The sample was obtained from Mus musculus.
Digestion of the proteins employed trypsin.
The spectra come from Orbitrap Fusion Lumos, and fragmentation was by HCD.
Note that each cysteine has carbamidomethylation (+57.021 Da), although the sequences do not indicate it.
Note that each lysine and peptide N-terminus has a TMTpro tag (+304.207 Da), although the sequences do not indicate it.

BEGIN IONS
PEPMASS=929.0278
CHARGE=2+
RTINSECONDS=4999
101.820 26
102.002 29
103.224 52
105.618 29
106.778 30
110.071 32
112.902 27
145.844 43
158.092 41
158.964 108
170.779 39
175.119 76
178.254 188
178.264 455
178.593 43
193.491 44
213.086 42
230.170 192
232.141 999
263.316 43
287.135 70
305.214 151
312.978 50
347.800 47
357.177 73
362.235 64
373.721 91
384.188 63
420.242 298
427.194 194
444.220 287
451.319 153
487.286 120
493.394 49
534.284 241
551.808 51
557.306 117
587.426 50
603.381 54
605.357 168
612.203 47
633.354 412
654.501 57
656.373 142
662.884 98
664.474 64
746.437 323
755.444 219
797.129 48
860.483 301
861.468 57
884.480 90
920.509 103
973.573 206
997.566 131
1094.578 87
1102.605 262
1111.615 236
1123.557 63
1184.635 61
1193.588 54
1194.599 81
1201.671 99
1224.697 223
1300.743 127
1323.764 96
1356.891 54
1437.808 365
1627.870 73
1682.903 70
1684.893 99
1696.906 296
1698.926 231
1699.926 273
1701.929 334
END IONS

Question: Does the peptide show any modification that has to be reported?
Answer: No modifications to list.

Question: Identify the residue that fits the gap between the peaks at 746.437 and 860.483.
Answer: Subtraction gives 114.046, which matches the residue mass of asparagine (N) (114.043).

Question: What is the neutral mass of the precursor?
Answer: 1856.041 Da, where the mass equals 2 times (m/z − 1.00728).

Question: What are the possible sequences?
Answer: DNVINLEVVLPDGR (99%)

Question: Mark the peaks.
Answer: 158.09 y1-NH3; 175.12 y1; 213.09 int(PD); 232.14 y2; 305.21 intact tag; 357.18 int(NLE); 420.24 b1; 427.19 y4-NH3; 444.22 y4; 534.28 b2; 557.31 y5; 605.36 a3; 633.35 b3; 656.37 y6; 746.44 b4; 755.44 y7; 860.48 b5; 884.48 y8; 920.51 p-NH3++; 973.57 b6; 997.57 y9; 1094.58 y10-NH3; 1102.61 b7; 1111.62 y10; 1184.64 b8-NH3; 1201.67 b8; 1224.70 y11; 1300.74 b9; 1323.76 y12; 1437.81 y13